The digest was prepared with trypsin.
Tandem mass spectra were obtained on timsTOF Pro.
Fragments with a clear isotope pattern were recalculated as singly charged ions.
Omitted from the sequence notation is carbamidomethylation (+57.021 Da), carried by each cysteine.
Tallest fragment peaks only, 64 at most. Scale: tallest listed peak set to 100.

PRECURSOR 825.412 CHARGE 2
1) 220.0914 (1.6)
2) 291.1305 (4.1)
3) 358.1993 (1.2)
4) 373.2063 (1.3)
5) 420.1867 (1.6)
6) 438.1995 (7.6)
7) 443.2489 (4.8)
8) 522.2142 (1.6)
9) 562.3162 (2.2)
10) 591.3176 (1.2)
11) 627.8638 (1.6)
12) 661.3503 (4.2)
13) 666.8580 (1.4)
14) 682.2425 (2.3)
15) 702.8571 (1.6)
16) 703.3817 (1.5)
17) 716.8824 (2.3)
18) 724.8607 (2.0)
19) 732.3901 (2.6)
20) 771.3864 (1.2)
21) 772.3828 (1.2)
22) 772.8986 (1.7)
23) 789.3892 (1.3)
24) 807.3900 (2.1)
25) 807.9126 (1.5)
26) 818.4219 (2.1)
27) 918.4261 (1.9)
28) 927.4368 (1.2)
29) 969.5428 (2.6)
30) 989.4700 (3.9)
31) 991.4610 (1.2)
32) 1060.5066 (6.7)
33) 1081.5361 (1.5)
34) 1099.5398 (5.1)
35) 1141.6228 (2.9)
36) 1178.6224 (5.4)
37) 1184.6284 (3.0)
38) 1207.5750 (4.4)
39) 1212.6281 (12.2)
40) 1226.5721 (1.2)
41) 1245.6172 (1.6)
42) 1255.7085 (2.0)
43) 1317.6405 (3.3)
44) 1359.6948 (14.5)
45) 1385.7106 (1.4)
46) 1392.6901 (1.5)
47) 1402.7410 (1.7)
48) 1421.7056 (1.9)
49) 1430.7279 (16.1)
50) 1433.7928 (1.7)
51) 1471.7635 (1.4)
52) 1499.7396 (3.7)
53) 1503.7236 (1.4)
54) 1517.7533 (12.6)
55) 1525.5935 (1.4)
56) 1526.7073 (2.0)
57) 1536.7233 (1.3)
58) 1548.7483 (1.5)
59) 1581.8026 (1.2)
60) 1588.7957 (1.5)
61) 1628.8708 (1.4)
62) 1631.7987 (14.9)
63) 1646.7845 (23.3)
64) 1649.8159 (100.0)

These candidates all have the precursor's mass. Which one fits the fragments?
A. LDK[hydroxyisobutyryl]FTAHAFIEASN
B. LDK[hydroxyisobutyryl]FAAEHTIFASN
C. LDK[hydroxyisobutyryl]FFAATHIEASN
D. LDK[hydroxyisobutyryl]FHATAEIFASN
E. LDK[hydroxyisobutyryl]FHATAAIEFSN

Final answer: B, LDK[hydroxyisobutyryl]FAAEHTIFASN. Ion types: b and y; matched: 10 for A, 18 for B, 10 for C, 13 for D and 8 for E.

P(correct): 0.90
Labelled peaks: 220.0914 is y2; 291.1305 is y3; 438.1995 is y4; 789.3892 is y7; 918.4261 is y8; 989.4700 is y9; 1060.5066 is y10; 1207.5750 is y11; 1421.7056 is y12; 1536.7233 is y13; 443.2489 is b3; 661.3503 is b5; 732.3901 is b6; 1099.5398 is b9; 1212.6281 is b10; 1359.6948 is b11; 1430.7279 is b12; 1517.7533 is b13; 420.1867 is y4-H2O; 771.3864 is y7-H2O; 1081.5361 is b9-H2O; 1499.7396 is b13-H2O; 1184.6284 is a10; 1402.7410 is a12; 1649.8159 is prec